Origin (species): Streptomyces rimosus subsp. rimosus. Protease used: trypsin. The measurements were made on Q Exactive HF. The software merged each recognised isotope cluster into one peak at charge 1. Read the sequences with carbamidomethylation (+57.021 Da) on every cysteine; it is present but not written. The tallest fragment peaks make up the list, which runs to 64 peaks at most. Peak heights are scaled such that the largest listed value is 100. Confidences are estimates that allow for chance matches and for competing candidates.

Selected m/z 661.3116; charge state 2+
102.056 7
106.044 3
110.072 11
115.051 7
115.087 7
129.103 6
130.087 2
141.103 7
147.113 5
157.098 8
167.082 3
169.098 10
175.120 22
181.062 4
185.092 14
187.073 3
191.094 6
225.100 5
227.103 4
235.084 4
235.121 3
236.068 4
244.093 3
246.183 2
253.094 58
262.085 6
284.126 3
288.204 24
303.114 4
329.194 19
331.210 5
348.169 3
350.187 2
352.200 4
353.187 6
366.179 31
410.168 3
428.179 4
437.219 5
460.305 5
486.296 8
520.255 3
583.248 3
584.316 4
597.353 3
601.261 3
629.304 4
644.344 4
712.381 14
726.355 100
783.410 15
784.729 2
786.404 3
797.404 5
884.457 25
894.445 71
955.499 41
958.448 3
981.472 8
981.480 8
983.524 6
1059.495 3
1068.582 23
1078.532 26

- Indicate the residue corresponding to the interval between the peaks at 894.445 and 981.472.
  Difference 87.027, in line with serine (S) (residue mass 87.032).

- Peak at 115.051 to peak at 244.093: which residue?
  Between the peaks lies a gap of 129.042, matching glutamate (E), for which the residue mass is 129.043.

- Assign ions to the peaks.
  y1 +R: 175.120
y3 +GP: 329.194
y7: 629.304
y8 +P: 726.355
y10 +PA: 894.445
y11 +S: 981.472
y12 +P: 1078.532
b2 +GG: 115.051
b3 +E: 244.093
b5 +PS: 428.179
b5-18: 410.168
internal GEP: 284.126
E immonium: 102.056

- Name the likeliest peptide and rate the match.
  GGEPSPAPGGADGPR - confident